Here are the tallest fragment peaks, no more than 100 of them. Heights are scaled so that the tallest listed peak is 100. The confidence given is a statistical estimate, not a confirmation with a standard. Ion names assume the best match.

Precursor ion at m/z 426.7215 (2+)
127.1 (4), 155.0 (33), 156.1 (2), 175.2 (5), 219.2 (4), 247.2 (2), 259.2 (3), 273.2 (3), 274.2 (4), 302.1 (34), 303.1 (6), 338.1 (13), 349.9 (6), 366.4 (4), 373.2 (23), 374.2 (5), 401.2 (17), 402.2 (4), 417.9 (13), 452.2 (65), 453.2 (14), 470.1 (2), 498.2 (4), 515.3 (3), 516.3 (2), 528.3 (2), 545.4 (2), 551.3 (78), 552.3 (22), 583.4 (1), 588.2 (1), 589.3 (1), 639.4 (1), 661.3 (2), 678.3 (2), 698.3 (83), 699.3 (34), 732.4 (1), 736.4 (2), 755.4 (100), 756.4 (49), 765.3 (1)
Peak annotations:
| m/z | ion |
|---|---|
| 175.2 | y_1 |
| 338.1 | y_2 |
| 452.2 | y_3 |
| 551.3 | y_4 |
| 698.3 | y_5 |
| 349.9 | y_5^2 |
| 755.4 | y_6 |
| 155.0 | b_2 |
| 302.1 | b_3 |
| 401.2 | b_4 |
| 515.3 | b_5 |
| 678.3 | b_6 |
| 498.2 | b_5-NH3 |
| 127.1 | a_2 |
| 274.2 | a_3 |
| 373.2 | a_4 |
| 417.9 | prec-H2O^2 |
| 402.2 | b_4 M+1 |
| 453.2 | y_3 M+1 |
| 552.3 | y_4 M+1 |
| 699.3 | y_5 M+1 |
| 756.4 | y_6 M+1 |
Best hit: PGFVNYR, confident, 99%
Modified residues: none | Monoisotopic mass: 851.4290 Da | Share of listed intensity explained: 93% | Bond coverage: 6 of 6 | Source protein: Interferon-induced GTP-binding protein Mx1 (MX1, P20591) | Organism: Homo sapiens

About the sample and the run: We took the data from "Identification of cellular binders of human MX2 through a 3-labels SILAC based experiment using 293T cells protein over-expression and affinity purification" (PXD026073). The origin of the sample is Homo sapiens. Sample details: strain: 293T; material: cell lysate; extract: streptavidin affinity purification. The proteins underwent trypsin digestion. Spectrometer: LTQ Orbitrap Velos. Fragment m/z values are accurate only to about 0.5.